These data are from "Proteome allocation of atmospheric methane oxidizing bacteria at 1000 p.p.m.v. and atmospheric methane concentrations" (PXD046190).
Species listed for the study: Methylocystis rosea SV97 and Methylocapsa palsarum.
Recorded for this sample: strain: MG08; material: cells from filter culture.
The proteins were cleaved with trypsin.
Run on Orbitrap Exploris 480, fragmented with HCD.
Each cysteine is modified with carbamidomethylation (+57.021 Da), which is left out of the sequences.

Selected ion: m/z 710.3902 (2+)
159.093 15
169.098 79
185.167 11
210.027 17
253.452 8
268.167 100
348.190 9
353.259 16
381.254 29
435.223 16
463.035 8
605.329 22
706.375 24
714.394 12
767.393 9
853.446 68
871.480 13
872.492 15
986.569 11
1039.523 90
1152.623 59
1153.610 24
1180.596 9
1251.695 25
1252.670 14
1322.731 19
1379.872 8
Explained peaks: 159.093 [imm. W], 169.098 [b2], 268.167 [b3], 348.190 [y4], 353.259 [a4], 381.254 [b4], 435.223 [y5], 605.329 [y7], 706.375 [y8], 714.394 [b6], 853.446 [y9], 1039.523 [y10], 1152.623 [y11], 1251.695 [y12], 1322.731 [y13]
Candidate: PAVLWFTGLSGSGK [99%]
Mods: none
Elemental formula: C67H102N16O18
Calculated monoisotopic mass: 1418.7558 Da
Explained intensity: 80%
Backbone bonds with an ion: 9 of 13
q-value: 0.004
From protein: Multifunctional fusion protein (cysC, A0A1I3YUY2)
Observed mass: 1418.766 Da
Residues the ladder does not order: G8-L9, G11-K14